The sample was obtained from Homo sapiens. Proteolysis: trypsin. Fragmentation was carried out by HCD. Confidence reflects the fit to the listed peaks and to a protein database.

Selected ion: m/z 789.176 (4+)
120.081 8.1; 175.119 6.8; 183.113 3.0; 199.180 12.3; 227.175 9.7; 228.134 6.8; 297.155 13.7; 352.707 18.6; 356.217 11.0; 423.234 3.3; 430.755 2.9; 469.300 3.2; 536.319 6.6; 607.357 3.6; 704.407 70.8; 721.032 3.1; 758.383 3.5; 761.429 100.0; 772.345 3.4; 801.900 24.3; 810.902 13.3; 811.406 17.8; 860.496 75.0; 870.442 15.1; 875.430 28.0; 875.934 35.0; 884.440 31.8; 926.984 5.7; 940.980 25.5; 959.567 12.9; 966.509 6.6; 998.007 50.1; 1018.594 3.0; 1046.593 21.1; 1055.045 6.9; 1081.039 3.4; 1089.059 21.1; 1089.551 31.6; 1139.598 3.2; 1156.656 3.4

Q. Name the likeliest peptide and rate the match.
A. LLEILAEHVHM(ox)SSGSFINISVVGPALTFR
Conf.: firm, 99%

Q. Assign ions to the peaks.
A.
- y1+, 175.119
- y3+, 423.234
- y4+, 536.319
- y5+, 607.357
- y6+, 704.407
- y6++, 352.707
- y7+, 761.429
- y8+, 860.496
- y8++, 430.755
- y9+, 959.567
- y10+, 1046.593
- b2+, 227.175
- b3+, 356.217
- b4+, 469.300
- b9+, 1018.594
- b15++, 810.902
- b16++, 884.440
- b17++, 940.980
- b18++, 998.007
- b14-H2O++, 758.383
- b15-H2O++, 801.900
- b16-H2O++, 875.430
- b20-H2O++, 1089.059
- b20-NH3++, 1089.551
- a2+, 199.180
- internal IN, 228.134
- immonium F, 120.081
- b15++ M+1, 811.406
- b16-H2O++ M+1, 875.934

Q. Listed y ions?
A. y1, y3, y4, y5, y6, y7, y8, y9 and y10.

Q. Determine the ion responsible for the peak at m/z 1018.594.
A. Assignment for m/z 1018.594: b9+, i.e. the first 9 residues (LLEILAEHV), charge 1+.

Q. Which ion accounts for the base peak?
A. mz=761.429; ion=y7+; description=the last 7 residues (GPALTFR), charge 1+

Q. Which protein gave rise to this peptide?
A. Receptor-type tyrosine-protein phosphatase-like N (PTPRN, Q16849), residues 489 to 517.